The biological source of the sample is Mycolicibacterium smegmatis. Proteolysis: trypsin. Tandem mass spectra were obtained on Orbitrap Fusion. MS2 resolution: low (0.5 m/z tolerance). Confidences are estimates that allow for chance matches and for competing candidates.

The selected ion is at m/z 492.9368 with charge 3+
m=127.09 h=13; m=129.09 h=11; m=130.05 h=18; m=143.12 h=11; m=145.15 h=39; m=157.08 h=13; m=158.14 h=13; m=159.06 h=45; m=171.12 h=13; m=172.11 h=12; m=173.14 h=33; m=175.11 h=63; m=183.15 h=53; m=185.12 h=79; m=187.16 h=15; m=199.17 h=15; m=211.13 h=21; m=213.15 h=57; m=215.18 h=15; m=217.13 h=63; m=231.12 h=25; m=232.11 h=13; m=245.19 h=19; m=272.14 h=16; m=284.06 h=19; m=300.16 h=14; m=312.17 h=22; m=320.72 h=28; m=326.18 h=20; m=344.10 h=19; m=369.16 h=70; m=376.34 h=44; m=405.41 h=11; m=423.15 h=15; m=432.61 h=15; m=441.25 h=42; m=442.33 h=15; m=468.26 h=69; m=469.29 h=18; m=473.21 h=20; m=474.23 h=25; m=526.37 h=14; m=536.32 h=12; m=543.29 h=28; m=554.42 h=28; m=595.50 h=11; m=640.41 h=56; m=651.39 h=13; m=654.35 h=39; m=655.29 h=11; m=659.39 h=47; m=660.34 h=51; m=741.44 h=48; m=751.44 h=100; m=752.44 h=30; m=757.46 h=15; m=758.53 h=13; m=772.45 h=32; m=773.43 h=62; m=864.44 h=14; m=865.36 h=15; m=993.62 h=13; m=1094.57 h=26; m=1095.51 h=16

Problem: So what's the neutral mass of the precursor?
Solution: From (m/z − 1.00728) × 3 we get 1475.789 Da.

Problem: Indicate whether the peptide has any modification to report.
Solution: No modification to report.

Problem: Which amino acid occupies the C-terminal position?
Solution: R, arginine.

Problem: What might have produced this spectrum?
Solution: ATPLTELPWVGHR - 0.99

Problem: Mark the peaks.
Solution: 751.44 -> y6, 185.12 -> y3++, 369.16 -> y3, 468.26 -> y4, 175.11 -> y1, 159.06 -> imm W, 376.34 -> y6++, 145.15 -> a2, 654.35 -> y5, 173.14 -> b2, 752.44 -> y6 iso1, 1094.57 -> y9, 312.17 -> y2, 469.29 -> y4 iso1, 1095.51 -> y9 iso1, 432.61 -> y7++, 864.44 -> y7, 157.08 -> y1-H2O or y2++, 993.62 -> y8, 655.29 -> y5 iso1

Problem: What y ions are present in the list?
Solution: y1, y2, y3, y4, y5, y6, y7, y8 and y9.